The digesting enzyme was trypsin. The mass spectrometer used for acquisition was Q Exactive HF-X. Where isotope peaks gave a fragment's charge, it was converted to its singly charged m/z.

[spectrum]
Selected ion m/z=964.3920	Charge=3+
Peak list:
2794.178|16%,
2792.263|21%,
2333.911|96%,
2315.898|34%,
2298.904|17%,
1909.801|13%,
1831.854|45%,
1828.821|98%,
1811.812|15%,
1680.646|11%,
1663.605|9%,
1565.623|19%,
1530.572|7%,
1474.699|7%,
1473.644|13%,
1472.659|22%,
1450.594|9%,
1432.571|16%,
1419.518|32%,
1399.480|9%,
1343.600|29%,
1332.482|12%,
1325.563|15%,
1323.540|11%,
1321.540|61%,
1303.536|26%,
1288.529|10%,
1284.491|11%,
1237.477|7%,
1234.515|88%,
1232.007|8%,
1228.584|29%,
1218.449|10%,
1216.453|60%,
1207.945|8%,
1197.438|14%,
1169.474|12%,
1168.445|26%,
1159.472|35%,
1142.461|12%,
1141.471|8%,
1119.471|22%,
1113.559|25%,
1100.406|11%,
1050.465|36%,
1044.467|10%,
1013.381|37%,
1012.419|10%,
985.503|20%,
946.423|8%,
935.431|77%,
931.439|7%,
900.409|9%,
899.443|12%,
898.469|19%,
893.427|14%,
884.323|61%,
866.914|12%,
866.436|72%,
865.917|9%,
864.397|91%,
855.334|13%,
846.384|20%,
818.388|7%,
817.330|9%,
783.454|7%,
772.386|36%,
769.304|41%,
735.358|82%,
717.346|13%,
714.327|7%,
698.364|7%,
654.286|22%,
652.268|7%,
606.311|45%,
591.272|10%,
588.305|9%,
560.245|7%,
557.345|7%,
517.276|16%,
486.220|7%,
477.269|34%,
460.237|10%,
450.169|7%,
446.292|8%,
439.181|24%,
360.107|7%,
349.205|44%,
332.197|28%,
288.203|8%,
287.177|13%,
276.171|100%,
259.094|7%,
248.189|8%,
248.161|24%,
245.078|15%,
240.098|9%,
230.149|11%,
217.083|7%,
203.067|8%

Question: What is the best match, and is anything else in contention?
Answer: ALFKPPEDSQDDESDS(ph)DAEEEQTTK
Confidence: 99%

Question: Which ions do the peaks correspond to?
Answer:
276.171 → internal FK
2333.911 → y21-98
864.397 → y7
1234.515 → y11-98
735.358 → y6
935.431 → y8
1321.540 → y12-98
1216.453 → y21^2
606.311 → y5
349.205 → y3
1050.465 → y9
477.269 → y4
1419.518 → y12
1228.584 → b11
1343.600 → b12
332.197 → b3
1113.559 → b10
248.161 → y2
439.181 → internal PPED
1472.659 → b13
1119.471 → y10-98
846.384 → y7-18
985.503 → b9
898.469 → b8
1565.623 → y14-98
245.078 → internal ED
717.346 → y6-18
1332.482 → y11
1680.646 → y15-98
230.149 → y2-18
460.237 → y4-17
1450.594 → y13-98
1663.605 → y14
588.305 → y5-18
1207.945 → b21^2
203.067 → internal DS
259.094 → internal EE
560.245 → y10-98^2
783.454 → b7
360.107 → internal DDE
557.345 → b5
217.083 → internal ES
1530.572 → y13-18

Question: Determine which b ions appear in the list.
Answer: b3, b5, b7, b8, b9, b10, b11, b12, b13 and b21.

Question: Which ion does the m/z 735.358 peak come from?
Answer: m/z 735.358 corresponds to y6, i.e. the last 6 residues (EEQTTK), charge 1+.